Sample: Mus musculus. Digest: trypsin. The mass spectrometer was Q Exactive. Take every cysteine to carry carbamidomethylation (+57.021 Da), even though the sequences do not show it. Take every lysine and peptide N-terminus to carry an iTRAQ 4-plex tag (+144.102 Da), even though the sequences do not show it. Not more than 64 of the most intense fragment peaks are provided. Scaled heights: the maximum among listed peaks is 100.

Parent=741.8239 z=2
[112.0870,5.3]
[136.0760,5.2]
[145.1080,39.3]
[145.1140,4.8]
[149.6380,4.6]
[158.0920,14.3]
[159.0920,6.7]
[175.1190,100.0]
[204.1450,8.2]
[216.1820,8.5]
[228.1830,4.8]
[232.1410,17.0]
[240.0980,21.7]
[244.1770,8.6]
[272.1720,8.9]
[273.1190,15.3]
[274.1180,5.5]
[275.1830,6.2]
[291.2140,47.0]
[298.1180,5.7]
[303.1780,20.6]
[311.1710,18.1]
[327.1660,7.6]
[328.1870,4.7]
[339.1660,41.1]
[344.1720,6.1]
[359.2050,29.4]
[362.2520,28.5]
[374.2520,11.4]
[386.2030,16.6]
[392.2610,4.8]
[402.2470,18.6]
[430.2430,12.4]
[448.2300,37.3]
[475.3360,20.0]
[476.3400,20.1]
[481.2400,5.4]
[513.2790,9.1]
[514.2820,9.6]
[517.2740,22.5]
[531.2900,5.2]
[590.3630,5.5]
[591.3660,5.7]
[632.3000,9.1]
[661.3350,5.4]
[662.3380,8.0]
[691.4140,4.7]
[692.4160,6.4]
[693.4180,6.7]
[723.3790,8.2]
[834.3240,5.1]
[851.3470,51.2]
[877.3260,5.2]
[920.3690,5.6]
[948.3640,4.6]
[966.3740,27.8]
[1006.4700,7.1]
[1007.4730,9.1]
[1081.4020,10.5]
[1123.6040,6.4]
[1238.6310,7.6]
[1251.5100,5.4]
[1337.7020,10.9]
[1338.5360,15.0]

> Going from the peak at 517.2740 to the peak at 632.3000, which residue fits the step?
The spacing comes out at 115.0260. That corresponds to asparagine (N) with deamidation, residue mass 115.0269.

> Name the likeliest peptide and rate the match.
SAVDN[Deamidated]CQDSWR (0.99)

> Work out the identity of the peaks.
175.1190 is y1 +R | 448.2300 is y3 +SW | 851.3470 is y6 +CQD | 966.3740 is y7 +N[Deamidated] | 1081.4020 is y8 +D | 1251.5100 is y10 +AV | 232.1410 is b1 +S | 303.1780 is b2 +A | 402.2470 is b3 +V | 517.2740 is b4 +D | 632.3000 is b5 +N[Deamidated] | 158.0920 is y1-NH3 | 344.1720 is y2-NH3 | 834.3240 is y6-NH3 | 948.3640 is y7-H2O | 204.1450 is a1 | 275.1830 is a2 | 374.2520 is a3 | 274.1180 is internal SW | 112.0870 is imm R-NH3 | 159.0920 is imm W | 145.1080 is whole tag